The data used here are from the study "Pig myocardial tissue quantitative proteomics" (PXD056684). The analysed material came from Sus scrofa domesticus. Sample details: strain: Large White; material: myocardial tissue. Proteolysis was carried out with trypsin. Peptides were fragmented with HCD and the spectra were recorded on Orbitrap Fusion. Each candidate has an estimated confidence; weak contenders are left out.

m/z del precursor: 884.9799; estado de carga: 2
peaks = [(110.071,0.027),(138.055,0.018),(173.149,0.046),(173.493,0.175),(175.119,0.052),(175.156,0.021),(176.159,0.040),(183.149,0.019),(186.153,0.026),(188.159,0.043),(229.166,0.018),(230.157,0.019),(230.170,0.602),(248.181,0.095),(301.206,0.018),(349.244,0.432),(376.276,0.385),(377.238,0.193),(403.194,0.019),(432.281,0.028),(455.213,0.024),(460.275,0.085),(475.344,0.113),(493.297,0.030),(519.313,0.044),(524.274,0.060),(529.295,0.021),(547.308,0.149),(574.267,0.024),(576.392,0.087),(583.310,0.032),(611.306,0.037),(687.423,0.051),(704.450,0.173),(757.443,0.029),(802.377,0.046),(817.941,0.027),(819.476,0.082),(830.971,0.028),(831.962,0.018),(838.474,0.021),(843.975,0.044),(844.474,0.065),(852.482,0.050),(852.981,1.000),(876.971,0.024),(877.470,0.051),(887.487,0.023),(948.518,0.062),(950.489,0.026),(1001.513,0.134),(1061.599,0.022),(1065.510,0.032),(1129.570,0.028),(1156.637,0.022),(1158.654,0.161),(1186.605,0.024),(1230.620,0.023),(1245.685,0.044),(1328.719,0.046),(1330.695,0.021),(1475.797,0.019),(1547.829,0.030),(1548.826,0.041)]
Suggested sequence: (+229.16)-FM(+15.99)SPLEDQTVK(+229.16)
How sure: firm, 99%
PTMs: a TMT 6/10/11-plex tag on the N-terminus, oxidation on M2 and a TMT 6/10/11-plex tag on K11
Error: -1.7 ppm
Explained intensity: 76%
Bonds covered: 10 of 10
Neutral mass: 1767.945 Da
Explained peaks: 376.28 (y1), 475.34 (y2), 576.39 (y3), 704.45 (y4), 819.48 (y5), 948.52 (y6), 1061.60 (y7), 1158.65 (y8), 1245.69 (y9), 377.24 (b1), 524.27 (b2), 611.31 (b3), 950.49 (b6), 1065.51 (b7), 687.42 (y4-NH3), 1328.72 (y10-CH4SO), 460.28 (b2-CH4SO), 547.31 (b3-CH4SO), 757.44 (b5-CH4SO), 1001.51 (b7-CH4SO), 1129.57 (b8-CH4SO), 1230.62 (b9-CH4SO), 349.24 (a1), 583.31 (a3), 852.98 (prec-CH4SO^2+), 455.21 (internal-PLED), 230.17 (tag ion)